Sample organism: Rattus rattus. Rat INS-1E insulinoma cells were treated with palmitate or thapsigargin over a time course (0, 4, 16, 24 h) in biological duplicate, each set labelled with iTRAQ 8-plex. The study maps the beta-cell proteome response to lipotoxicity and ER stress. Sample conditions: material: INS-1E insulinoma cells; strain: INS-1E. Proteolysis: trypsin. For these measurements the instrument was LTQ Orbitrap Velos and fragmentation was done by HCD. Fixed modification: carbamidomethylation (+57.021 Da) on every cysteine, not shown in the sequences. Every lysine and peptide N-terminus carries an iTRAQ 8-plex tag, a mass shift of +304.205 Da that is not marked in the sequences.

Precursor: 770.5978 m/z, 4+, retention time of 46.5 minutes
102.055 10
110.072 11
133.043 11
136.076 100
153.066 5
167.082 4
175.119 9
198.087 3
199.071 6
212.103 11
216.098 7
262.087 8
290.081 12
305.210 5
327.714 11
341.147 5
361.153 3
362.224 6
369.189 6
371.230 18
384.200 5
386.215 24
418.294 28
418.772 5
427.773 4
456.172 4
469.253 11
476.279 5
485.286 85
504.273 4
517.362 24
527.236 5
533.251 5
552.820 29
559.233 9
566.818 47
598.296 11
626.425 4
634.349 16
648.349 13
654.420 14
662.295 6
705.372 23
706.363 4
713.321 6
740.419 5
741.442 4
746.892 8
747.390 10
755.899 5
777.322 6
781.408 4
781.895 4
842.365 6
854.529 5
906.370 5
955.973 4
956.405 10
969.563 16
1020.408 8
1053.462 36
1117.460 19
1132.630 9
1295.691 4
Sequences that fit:
#1 IVHSLDYYNTCEYPNEDEM(ox)PNR (0.99)
Precursor mass error: -0.7 ppm; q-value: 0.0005; From protein: Arsenite-resistance protein 2 (Srrt, A0A8I6AM26); Protein positions: 617-638; Neutral mass: 3078.362 Da
Marked peaks:
- 175.119: y1
- 386.215: y3
- 533.251: y4
- 662.295: y5
- 777.322: y6
- 906.370: y7
- 1020.408: y8
- 1117.460: y9
- 559.233: y9^2
- 418.294: b1
- 517.362: b2
- 654.420: b3
- 327.714: b3^2
- 741.442: b4
- 371.230: b4^2
- 854.529: b5
- 427.773: b5^2
- 969.563: b6
- 485.286: b6^2
- 1132.630: b7
- 566.818: b7^2
- 1295.691: b8
- 648.349: b8^2
- 705.372: b9^2
- 755.899: b10^2
- 369.189: y3-17
- 469.253: y4-64
- 598.296: y5-64
- 713.321: y6-64
- 842.365: y7-64
- 956.405: y8-64
- 1053.462: y9-64
- 527.236: y9-64^2
- 362.224: b4-18^2
- 418.772: b5-18^2
- 476.279: b6-18^2
- 746.892: b10-18^2
- 747.390: b10-17^2
- 626.425: a3
- 198.087: int. NT-18
- 212.103: int. PN
- 216.098: int. NT
- 262.087: int. TC
- 290.081: int. CE
- 341.147: int. PNE
- 456.172: int. PNED
- 102.055: imm. E
- 110.072: imm. H
- 133.043: imm. C(cam)
- 136.076: imm. Y
- 305.210: whole tag